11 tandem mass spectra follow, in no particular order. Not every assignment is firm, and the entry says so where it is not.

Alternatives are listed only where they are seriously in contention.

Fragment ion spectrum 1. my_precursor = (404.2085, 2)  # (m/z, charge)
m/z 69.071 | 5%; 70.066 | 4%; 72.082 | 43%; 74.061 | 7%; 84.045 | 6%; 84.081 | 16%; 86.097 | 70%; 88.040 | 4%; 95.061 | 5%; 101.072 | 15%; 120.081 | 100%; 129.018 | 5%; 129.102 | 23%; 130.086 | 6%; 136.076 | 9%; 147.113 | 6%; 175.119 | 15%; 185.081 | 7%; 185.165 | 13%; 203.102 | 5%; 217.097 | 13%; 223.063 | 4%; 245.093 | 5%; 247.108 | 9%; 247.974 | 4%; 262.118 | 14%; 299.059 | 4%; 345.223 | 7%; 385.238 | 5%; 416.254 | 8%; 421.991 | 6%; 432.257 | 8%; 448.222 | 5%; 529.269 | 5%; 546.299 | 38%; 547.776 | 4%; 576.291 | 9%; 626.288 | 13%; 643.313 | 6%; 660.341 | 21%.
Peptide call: FNNSAVR
Confidence in the match: 0.99
Formula: C34H54N12O11
Error: -1.3 ppm
Assignments: 120.08 = Imm-F, 72.08 = Imm-V, 546.30 = y5, 660.34 = y6, 175.12 = y1, 262.12 = b2, 432.26 = y4, 345.22 = y3, 643.31 = y6-NH3, 245.09 = b2-NH3, 529.27 = y5-NH3

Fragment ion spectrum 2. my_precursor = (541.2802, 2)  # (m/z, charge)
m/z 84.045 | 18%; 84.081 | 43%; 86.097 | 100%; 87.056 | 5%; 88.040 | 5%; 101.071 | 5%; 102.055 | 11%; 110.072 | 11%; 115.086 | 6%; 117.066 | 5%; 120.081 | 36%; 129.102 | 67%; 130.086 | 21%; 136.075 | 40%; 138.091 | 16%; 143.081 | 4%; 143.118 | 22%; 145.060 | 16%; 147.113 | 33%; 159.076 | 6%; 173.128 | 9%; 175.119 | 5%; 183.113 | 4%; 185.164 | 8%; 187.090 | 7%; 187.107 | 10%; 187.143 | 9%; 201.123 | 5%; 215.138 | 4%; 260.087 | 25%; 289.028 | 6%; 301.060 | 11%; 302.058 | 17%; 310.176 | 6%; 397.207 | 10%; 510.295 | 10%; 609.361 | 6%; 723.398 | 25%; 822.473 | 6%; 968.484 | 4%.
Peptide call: SGDVNVLSYK
Confidence in the match: 0.99
Formula: C47H76N12O17
Error: +0.7 ppm
Protein: TonB-dependent receptor (Fjoh_0545, A5FMJ2)
Assignments: 86.10 = Imm-L/I, 129.10 = y1-H2O, 84.08 = Imm-K-NH3, 136.08 = Imm-Y, 147.11 = y1, 723.40 = y6, 260.09 = b3, 130.09 = y1-NH3, 145.06 = b2, 510.30 = y4, 397.21 = y3, 173.13 = int(LS-CO), 310.18 = y2, 609.36 = y5, 822.47 = y7, 88.04 = Imm-D, 117.07 = a2, 201.12 = int(LS), 87.06 = Imm-N, 183.11 = int(LS-H2O)

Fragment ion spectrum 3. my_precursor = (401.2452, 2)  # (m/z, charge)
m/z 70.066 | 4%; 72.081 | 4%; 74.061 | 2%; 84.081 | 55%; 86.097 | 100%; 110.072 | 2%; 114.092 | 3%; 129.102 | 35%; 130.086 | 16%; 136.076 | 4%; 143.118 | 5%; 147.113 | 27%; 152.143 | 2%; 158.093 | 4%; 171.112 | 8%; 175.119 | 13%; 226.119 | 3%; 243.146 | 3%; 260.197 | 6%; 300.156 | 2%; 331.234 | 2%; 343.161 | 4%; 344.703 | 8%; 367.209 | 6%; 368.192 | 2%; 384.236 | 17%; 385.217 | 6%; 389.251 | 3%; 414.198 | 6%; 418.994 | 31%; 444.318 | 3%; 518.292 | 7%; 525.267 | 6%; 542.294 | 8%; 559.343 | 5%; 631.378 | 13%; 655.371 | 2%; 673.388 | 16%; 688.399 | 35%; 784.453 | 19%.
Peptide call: KNDLAIK
Confidence in the match: 0.60
Close rivals: KNDLALK 0.35
These differ only by I and L, which have the same mass.
Assignments (best match): 86.10 = Imm-L/I, 84.08 = Imm-K-NH3, 129.10 = y1-H2O, 147.11 = y1, 130.09 = y1-NH3, 673.39 = y6, 542.29 = b5, 414.20 = int(NDLA), 260.20 = y2, 525.27 = b5-NH3, 559.34 = y5, 343.16 = int(NDL), 226.12 = b2-NH3, 243.15 = b2, 444.32 = y4, 331.23 = y3, 300.16 = int(DLA)

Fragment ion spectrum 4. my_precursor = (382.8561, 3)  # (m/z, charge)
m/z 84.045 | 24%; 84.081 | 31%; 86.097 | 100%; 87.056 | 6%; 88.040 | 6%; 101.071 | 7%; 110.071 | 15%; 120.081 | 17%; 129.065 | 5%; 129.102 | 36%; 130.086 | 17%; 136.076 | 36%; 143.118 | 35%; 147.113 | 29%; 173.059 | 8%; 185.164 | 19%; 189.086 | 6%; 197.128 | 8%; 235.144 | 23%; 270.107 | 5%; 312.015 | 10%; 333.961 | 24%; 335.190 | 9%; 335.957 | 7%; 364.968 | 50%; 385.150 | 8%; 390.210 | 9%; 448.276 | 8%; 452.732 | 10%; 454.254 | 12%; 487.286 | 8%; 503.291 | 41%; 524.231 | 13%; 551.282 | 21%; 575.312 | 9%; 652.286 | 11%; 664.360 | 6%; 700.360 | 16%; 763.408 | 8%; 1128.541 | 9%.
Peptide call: QNGFDHLSTK
Confidence in the match: 0.99
Formula: C49H75N15O17
Error: -0.1 ppm
Protein: Lipoprotein (Fjoh_3635, A5FDR6)
Assignments: 86.10 = Imm-L/I, 129.10 = y1-H2O, 84.08 = Imm-K-NH3, 147.11 = y1, 84.05 = Imm-Q-NH3, 130.09 = y1-NH3, 120.08 = Imm-F, 700.36 = y6, 110.07 = Imm-H, 452.73 = y8++, 335.19 = y3, 448.28 = y4, 101.07 = a1, 87.06 = Imm-N, 88.04 = Imm-D

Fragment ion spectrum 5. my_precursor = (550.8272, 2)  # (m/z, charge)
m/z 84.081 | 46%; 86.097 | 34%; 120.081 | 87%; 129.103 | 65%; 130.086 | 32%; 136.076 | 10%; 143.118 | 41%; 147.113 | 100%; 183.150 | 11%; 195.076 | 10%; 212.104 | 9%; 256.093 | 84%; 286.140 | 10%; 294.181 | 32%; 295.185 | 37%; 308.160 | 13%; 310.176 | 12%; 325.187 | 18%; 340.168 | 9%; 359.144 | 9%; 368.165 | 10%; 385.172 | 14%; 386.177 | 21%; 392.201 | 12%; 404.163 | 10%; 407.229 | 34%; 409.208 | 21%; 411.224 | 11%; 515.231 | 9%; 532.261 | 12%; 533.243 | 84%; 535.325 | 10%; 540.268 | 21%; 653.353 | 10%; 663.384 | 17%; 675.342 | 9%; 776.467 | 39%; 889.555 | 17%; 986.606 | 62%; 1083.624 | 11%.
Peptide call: NPLIQKPYK
Confidence in the match: 0.99
Formula: C52H85N13O13
Error: +0.8 ppm
Protein: Uncharacterized lipoprotein YddW, UPF0748 family (SAMN05444388_102369, A0A1M5J3A6)
Assignments: 147.11 = y1, 129.10 = y1-H2O, 986.61 = y8, 84.08 = Imm-K-NH3, 776.47 = y6, 86.10 = Imm-L/I, 407.23 = y3, 130.09 = y1-NH3, 325.19 = b3, 889.56 = y7, 663.38 = y5, 308.16 = b3-NH3, 310.18 = y2, 136.08 = Imm-Y, 535.33 = y4, 195.08 = b2-NH3, 212.10 = b2

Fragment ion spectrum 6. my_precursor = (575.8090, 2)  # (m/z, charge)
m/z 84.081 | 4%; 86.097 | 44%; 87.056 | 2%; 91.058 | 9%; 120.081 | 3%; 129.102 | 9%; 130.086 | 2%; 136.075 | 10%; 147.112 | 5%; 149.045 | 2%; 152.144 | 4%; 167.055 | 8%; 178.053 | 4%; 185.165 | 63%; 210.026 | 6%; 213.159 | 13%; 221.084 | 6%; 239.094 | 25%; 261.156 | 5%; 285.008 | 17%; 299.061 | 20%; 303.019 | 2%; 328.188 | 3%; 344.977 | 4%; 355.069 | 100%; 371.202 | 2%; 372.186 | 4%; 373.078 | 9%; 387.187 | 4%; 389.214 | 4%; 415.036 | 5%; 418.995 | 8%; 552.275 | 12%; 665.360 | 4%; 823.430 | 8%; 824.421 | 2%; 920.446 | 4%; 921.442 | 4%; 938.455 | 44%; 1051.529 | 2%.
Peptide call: VIDGTLYQNK
Confidence in the match: 0.99
Formula: C51H83N13O17
Error: +0.4 ppm
Protein: Xylan alpha-1,2-glucuronidase (BKM63_11135, A0A1J7CRA8)
Assignments: 185.17 = a2, 938.46 = y8, 86.10 = Imm-L/I, 213.16 = b2, 552.28 = y4, 136.08 = Imm-Y, 129.10 = y1-H2O, 823.43 = y7, 261.16 = y2, 147.11 = y1, 921.44 = y8-H2O M+1, 920.45 = y8-H2O, 387.19 = int(IDGT), 665.36 = y5, 372.19 = y3-NH3, 84.08 = Imm-K-NH3, 389.21 = y3, 328.19 = b3, 371.20 = y3-H2O, 130.09 = y1-NH3, 87.06 = Imm-N, 1051.53 = y9

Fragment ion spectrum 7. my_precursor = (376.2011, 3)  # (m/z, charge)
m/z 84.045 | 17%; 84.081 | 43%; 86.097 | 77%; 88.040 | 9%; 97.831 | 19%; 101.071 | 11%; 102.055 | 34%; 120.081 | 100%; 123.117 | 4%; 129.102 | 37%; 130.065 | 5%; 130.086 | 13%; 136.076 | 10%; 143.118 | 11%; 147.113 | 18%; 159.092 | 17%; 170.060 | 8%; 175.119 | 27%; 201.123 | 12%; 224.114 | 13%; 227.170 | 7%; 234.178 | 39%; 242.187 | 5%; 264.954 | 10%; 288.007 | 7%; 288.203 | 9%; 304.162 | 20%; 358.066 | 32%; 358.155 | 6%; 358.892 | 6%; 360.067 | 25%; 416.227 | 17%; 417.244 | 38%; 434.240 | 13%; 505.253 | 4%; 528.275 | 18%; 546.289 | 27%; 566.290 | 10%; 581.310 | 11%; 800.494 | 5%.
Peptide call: KAFSFEIER
Confidence in the match: 0.99
Formula: C52H79N13O15
Error: -0.3 ppm
Protein: Uncharacterized protein (SAMN05444388_110103, A0A1M5SR55)
Assignments: 120.08 = Imm-F, 86.10 = Imm-L/I, 84.08 = Imm-K-NH3, 417.24 = y3, 102.06 = Imm-E, 546.29 = y4, 175.12 = y1, 304.16 = y2, 528.28 = y4-H2O, 416.23 = b4-H2O, 84.05 = Imm-E-H2O, 434.24 = b4, 581.31 = b5

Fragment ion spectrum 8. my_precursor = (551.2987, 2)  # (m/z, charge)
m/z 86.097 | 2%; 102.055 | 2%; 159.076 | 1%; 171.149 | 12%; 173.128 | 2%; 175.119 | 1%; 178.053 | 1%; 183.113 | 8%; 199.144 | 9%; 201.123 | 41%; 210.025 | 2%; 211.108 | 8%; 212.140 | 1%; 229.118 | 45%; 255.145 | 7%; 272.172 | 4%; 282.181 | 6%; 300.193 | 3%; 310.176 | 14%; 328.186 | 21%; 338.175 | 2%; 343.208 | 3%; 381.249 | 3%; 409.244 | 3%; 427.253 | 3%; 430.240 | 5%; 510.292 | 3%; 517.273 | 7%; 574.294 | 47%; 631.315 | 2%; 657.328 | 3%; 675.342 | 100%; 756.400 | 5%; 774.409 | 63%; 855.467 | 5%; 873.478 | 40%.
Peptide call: EVVVTGSSAPR
Confidence in the match: 0.99
Formula: C46H80N14O17
Error: +0.2 ppm
Assignments: 675.34 = y7, 774.41 = y8, 574.29 = y6, 229.12 = b2, 201.12 = a2, 873.48 = y9, 328.19 = b3, 310.18 = b3-H2O, 171.15 = int(VV-CO), 199.14 = int(VV), 211.11 = b2-H2O, 517.27 = y5, 255.15 = y2-NH3, 855.47 = y9-H2O, 756.40 = y8-H2O, 430.24 = y4, 272.17 = y2, 510.29 = b5-H2O, 300.19 = a3, 657.33 = y7-H2O, 343.21 = y3, 409.24 = b4-H2O, 427.25 = b4, 102.06 = a1, 338.18 = y7++, 175.12 = y1, 159.08 = int(TG)

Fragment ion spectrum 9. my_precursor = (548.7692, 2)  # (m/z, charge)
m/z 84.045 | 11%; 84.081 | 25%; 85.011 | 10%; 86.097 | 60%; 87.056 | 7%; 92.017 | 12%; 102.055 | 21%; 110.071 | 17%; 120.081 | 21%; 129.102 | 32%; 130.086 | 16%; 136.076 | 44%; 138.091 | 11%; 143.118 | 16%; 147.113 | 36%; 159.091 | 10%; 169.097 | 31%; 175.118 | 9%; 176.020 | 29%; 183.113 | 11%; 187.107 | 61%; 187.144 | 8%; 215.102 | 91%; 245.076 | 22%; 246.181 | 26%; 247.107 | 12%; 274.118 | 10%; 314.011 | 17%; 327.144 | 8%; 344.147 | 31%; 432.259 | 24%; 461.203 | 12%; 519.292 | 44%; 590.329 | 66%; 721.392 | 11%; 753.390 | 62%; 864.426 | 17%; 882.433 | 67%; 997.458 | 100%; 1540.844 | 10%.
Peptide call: VDEYASWVK
Confidence in the match: 0.99
Formula: C51H73N11O16
Error: +0.2 ppm
Protein: Tetratricopeptide TPR_2 repeat protein (Fjoh_2246, A5FHQ3)
Assignments: 997.46 = y8, 215.10 = b2, 882.43 = y7, 590.33 = y5, 753.39 = y6, 187.11 = a2, 519.29 = y4, 136.08 = Imm-Y, 147.11 = y1, 129.10 = y1-H2O, 344.15 = b3, 246.18 = y2, 84.08 = Imm-K-NH3, 432.26 = y3, 245.08 = int(DE), 102.06 = Imm-E, 864.43 = y7-H2O, 130.09 = y1-NH3, 84.05 = Imm-E-H2O, 274.12 = int(SW), 159.09 = Imm-W

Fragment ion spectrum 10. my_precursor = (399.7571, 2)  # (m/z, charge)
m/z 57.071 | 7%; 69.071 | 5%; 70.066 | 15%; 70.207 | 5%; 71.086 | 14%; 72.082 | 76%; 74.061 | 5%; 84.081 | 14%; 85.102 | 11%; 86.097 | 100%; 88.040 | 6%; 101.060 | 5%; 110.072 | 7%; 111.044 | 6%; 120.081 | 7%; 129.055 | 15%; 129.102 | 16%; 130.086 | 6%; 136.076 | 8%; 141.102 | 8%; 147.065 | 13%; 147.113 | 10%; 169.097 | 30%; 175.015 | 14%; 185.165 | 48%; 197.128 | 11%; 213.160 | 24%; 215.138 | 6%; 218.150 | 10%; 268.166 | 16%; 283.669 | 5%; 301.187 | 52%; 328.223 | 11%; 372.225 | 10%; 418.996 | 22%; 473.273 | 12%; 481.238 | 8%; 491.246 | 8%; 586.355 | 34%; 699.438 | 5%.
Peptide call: VLLTAPGK
Confidence in the match: 0.99
Formula: C37H67N9O10
Error: -1.8 ppm
Assignments: 86.10 = Imm-L/I, 72.08 = Imm-V, 301.19 = y3, 185.17 = a2, 586.36 = y6, 169.10 = int(AP), 213.16 = b2, 129.10 = y1-H2O, 70.07 = Imm-P, 84.08 = Imm-K-NH3, 473.27 = y5, 197.13 = int(LT-H2O), 328.22 = int(LLT), 372.23 = y4, 147.11 = y1, 141.10 = int(AP-CO), 130.09 = y1-NH3, 215.14 = int(LT), 699.44 = y7, 74.06 = Imm-T

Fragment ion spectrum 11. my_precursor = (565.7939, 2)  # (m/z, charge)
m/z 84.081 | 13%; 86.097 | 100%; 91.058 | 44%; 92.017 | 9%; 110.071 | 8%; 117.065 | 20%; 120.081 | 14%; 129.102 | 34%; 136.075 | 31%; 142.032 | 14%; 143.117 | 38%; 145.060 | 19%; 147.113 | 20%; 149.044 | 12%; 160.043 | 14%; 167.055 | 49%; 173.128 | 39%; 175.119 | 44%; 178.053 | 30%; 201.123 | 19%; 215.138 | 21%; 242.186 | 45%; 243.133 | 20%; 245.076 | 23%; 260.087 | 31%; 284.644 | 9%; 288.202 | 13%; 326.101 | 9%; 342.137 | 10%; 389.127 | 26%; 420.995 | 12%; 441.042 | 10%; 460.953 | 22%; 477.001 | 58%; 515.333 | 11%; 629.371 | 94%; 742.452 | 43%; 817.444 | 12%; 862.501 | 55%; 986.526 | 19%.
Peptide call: SGDEINNLIR
Confidence in the match: 0.99
Formula: C46H79N15O18
Error: +0.4 ppm
Protein: Methionyl-tRNA formyltransferase (fmt, A5FNN7)
Assignments: 86.10 = Imm-L/I, 629.37 = y5, 175.12 = y1, 742.45 = y6, 260.09 = b3, 389.13 = b4, 117.07 = a2, 986.53 = y8, 145.06 = b2, 288.20 = y2, 515.33 = y4

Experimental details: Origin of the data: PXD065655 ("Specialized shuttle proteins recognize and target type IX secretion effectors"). The sample is from Flavobacterium johnsoniae. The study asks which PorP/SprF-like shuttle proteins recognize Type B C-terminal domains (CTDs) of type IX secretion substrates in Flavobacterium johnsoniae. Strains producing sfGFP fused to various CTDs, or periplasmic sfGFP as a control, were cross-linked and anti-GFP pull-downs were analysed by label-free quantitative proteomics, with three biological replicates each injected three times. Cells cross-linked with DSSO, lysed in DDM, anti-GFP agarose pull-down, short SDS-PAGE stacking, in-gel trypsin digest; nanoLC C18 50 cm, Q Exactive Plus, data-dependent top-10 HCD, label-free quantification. Digestion protease: trypsin. Instrument = Q Exactive Plus. Multiply charged fragments may be listed at their singly charged m/z, since the data were charge-deconvoluted.